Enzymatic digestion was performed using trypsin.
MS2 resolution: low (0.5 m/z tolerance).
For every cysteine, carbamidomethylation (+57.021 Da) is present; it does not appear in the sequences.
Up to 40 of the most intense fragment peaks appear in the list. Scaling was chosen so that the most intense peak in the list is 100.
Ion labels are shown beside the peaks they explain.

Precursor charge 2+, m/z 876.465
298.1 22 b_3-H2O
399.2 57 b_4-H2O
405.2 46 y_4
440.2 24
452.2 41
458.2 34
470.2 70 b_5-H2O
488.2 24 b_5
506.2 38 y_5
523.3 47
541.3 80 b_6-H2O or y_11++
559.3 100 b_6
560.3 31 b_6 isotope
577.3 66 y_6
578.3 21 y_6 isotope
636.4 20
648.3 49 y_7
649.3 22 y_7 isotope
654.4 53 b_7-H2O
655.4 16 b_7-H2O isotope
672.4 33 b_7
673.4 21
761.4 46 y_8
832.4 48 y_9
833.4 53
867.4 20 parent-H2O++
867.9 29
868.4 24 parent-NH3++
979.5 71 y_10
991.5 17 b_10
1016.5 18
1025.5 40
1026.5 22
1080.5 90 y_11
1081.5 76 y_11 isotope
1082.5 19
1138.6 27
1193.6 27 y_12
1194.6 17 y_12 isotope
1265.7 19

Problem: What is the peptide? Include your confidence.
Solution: TTLTAAITM(+15.99)ALAATGNSK [very high]